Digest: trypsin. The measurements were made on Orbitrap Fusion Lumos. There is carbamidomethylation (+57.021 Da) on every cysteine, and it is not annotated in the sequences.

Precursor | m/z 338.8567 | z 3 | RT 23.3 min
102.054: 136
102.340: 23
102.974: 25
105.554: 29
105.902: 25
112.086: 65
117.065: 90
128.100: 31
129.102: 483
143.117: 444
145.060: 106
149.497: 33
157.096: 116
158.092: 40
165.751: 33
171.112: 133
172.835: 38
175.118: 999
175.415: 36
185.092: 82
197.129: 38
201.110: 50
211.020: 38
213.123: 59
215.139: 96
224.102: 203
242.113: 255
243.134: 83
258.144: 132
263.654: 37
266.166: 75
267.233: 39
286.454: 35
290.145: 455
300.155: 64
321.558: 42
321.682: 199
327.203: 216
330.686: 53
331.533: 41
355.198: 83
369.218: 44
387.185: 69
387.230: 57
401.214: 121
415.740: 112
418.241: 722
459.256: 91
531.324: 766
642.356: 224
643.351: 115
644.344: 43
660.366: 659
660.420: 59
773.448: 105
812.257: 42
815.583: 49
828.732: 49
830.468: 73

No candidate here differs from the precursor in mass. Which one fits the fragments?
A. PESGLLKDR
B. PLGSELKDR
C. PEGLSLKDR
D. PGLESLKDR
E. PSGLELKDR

(E)
b and y ions matched: 6 for A, 9 for B, 6 for C, 6 for D and 15 for E.

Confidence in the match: 99%
Fragment matches:
102.054,E immonium
112.086,R-17 immonium
117.065,internal-SG-28
143.117,internal-GL-28
145.060,internal-SG
157.096,a2
158.092,y1-17
171.112,internal-GL
175.118,y1
185.092,b2
201.110,y3-17^2
215.139,internal-LE-28
224.102,b3-18
242.113,b3
243.134,internal-LE
258.144,internal-SGL
266.166,y4^2
290.145,y2
300.155,internal-GLE
321.682,y5-18^2
327.203,a4
330.686,y5^2
355.198,b4
387.185,internal-SGLE
387.230,y6^2
401.214,y3-17
415.740,y7^2
418.241,y3
459.256,y8^2
531.324,y4
642.356,y5-18
660.366,y5
773.448,y6
830.468,y7